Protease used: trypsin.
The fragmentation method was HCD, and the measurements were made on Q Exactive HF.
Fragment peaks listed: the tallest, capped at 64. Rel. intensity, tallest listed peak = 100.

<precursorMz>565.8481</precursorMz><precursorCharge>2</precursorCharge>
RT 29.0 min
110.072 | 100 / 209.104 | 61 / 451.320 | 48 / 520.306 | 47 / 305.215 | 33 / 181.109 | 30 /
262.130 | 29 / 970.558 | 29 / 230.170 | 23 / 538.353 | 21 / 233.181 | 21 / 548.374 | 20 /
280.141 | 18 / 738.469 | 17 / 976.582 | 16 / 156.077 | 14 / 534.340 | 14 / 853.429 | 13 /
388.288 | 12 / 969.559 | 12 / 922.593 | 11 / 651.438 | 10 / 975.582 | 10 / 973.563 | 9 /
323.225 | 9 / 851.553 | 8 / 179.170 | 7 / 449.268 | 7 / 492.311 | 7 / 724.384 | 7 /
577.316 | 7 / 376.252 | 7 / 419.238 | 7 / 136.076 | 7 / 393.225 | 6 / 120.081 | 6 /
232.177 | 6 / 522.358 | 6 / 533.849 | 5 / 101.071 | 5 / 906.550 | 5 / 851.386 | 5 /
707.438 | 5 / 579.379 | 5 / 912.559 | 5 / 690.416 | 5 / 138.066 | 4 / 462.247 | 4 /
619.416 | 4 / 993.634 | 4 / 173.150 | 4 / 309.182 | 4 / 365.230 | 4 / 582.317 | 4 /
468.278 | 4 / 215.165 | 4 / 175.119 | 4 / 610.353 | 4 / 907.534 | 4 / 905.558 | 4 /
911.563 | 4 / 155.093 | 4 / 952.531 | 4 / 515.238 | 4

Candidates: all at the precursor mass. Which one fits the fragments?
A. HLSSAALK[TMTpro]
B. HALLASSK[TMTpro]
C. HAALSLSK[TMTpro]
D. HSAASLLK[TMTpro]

Answer: C
Tally of matched b and y ions: 2 for A, 5 for B, 10 for C and 2 for D.

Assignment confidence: 99%
What each peak is: 110.072 is imm. H, 181.109 is a(2), 209.104 is b(2), 262.130 is b(3)-H2O, 280.141 is b(3), 305.215 is whole tag, 365.230 is a(4), 393.225 is b(4), 451.320 is y(1), 462.247 is b(5)-H2O, 538.353 is y(2), 651.438 is y(3), 738.469 is y(4), 851.553 is y(5), 905.558 is y(6)-NH3, 922.593 is y(6), 993.634 is y(7)